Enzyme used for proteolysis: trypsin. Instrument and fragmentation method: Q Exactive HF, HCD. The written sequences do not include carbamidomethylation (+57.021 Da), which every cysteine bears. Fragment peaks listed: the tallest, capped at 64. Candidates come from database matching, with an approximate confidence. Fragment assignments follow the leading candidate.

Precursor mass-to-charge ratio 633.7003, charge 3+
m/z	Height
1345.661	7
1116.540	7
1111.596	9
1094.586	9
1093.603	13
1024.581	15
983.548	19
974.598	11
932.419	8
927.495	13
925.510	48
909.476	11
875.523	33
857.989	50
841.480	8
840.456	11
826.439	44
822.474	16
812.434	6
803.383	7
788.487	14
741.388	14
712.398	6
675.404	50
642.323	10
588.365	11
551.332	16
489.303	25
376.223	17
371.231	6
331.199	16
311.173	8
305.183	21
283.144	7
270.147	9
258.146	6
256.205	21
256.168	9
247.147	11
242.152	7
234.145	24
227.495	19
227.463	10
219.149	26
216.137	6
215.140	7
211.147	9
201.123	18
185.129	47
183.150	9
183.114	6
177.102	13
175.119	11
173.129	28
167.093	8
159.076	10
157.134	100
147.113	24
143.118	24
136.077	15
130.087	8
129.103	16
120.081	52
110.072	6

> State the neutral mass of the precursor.
By the relation M = (m/z − 1.00728) × 3, M is 1898.079 Da.

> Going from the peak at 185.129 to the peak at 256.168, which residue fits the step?
For a gap of 71.039, the match is alanine (A), with residue mass 71.037.

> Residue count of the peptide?
Number of residues: 19.

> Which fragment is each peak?
y1 147.11; y2 234.15; y3 305.18; y4 376.22; y5 489.30; y6 588.37; y7 675.40; y8 788.49; y9 875.52; y10 974.60; y16^2 822.47; y17^2 857.99; b2 185.13; b3 256.17; b8 826.44; b9 925.51; b10 1024.58; b11 1111.60; y1-H2O 129.10; y1-NH3 130.09; y2-H2O 216.14; b11-H2O 1093.60; b11-NH3 1094.59; a2 157.13; internal-AS 159.08; internal-SL-CO 173.13; internal-SL-H2O 183.11; internal-SL 201.12; internal-AAV 242.15; internal-SVLA 371.23

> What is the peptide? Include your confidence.
  AIAAVRDEVVSLSVLAASK: 99%

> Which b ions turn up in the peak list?
b2, b3, b8, b9, b10 and b11.

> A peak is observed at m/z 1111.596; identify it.
The peak at m/z 1111.596 is b11: the first 11 residues (AIAAVRDEVVS), charge 1+.

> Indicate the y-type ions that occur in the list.
y1, y2, y3, y4, y5, y6, y7, y8, y9, y10, y16 and y17.

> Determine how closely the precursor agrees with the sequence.
Computed m/z 633.7018, giving -2.4 ppm error.